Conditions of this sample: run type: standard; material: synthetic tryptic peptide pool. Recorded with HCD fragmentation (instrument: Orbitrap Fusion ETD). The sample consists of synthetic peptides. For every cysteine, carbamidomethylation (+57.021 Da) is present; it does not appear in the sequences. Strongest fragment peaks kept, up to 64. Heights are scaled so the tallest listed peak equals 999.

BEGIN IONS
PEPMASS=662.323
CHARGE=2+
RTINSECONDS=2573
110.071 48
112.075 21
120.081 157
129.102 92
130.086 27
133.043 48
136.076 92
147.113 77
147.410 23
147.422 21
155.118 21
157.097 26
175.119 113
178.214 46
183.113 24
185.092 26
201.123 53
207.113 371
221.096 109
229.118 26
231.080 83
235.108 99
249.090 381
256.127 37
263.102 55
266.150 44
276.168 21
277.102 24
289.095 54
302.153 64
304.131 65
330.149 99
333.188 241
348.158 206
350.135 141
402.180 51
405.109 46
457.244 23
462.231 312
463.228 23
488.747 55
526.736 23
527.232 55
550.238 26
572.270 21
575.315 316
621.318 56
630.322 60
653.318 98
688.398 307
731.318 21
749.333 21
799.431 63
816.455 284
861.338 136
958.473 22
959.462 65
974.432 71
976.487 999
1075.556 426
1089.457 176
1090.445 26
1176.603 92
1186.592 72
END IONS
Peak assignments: [(175.119, "y1 +R"), (276.168, "y2 +T"), (333.188, "y3 +G"), (462.231, "y4 +E"), (575.315, "y5 +I"), (688.398, "y6 +L"), (816.455, "y7 +Q"), (976.487, "y8 +C"), (488.747, "y8++"), (1075.556, "y9 +V"), (1176.603, "y10 +T"), (249.090, "b2 +M[Oxidation]T"), (348.158, "b3 +V"), (749.333, "b6 +CQL"), (799.431, "y7-NH3"), (958.473, "y8-H2O"), (959.462, "y8-NH3"), (185.092, "b2-CH4SO"), (231.080, "b2-H2O"), (330.149, "b3-H2O"), (731.318, "b6-H2O"), (974.432, "b8-NH3"), (221.096, "a2"), (630.322, "prec-CH4SO++"), (653.318, "prec-H2O++"), (183.113, "int(TV-H2O)"), (201.123, "int(TV)"), (289.095, "int(CQ)"), (402.180, "int(CQL)"), (133.043, "imm C(cam)"), (463.228, "y4 isotope")]
Leading candidate: M[Oxidation]TVCQLIEGTR
P(correct): 99%
Runners-up: none close
Mods: oxidation on M1
Monoisotopic mass: 1322.6323 Da
Share of listed intensity explained: 68%
Observed mass: 1322.631 Da